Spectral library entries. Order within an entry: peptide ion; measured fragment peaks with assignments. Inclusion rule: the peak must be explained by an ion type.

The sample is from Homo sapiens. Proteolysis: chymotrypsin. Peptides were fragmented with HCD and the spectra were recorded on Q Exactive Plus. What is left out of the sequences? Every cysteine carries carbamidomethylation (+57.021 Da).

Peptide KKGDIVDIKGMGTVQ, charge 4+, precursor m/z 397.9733
101.071[129](imm. Q) 104.053[61](imm. M) 129.102[574](b2++) 130.050[1000](y1-NH3) 147.076[784](y1) 201.123[114](internal TV)
229.118[53](y2-NH3) 257.197[53](b2) 378.716[71](b7++) 456.281[138](internal VDIK) 527.816[47](b10++) 542.328[153](b5)
621.847[105](b12++) 641.399[86](b6) 672.369[130](b13++) 756.421[136](b7) 869.509[139](b8)
Confidence: 99%

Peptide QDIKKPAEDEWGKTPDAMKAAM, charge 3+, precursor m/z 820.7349
104.053[132](imm. M) 150.058[230](y1) 159.092[214](imm. W) 186.124[151](internal GK) 242.186[166](internal IK) 244.092[378](b2)
257.198[142](internal KK) 339.166[170](b3-H2O) 357.176[280](b3) 420.227[272](y4) 596.334[216](b5-NH3) 622.300[160](y6)
653.811[145](y12++) 661.822[177](b11-H2O++) 754.384[163](b13-H2O++) 754.874[197](b13-NH3++) 763.385[159](b13++) 804.900[144](b14-H2O++)
805.396[363](b14-NH3++) 813.909[162](b14++) 814.734[597](prec-H2O+++) 815.062[1000](prec-NH3+++) 834.384[610](y8) 924.417[435](y17++)
935.430[275](y9) 988.464[200](y18++) 1012.483[405](b18-NH3++) 1020.989[336](b18++) 1120.551[144](y11)
Confidence: 99%